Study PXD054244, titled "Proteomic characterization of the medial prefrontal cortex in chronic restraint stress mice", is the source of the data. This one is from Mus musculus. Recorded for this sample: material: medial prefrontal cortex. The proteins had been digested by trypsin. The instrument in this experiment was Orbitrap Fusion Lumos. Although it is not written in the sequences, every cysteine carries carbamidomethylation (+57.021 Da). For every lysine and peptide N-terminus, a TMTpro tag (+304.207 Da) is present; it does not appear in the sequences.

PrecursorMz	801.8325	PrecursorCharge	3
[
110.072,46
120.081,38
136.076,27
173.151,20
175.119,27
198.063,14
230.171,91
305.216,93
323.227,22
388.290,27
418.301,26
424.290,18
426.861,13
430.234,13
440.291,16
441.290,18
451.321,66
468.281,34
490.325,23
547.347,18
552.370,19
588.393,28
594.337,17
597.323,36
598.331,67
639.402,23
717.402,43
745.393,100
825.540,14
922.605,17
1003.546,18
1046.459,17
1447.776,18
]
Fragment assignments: 305.22 = whole tag; 451.32 = y1; 120.08 = Imm-F; 588.39 = b5^2+; 418.30 = b1; 639.40 = y3; 490.33 = b3^2+; 552.37 = y2; 547.35 = b2
Possible identities:
1) LEKPVLLSEFSTK (confidence 99%)
Modifications: only the fixed ones
Monoisotopic mass: 2402.4606 Da
Mass error: +6.3 ppm
Bond coverage: 7 of 12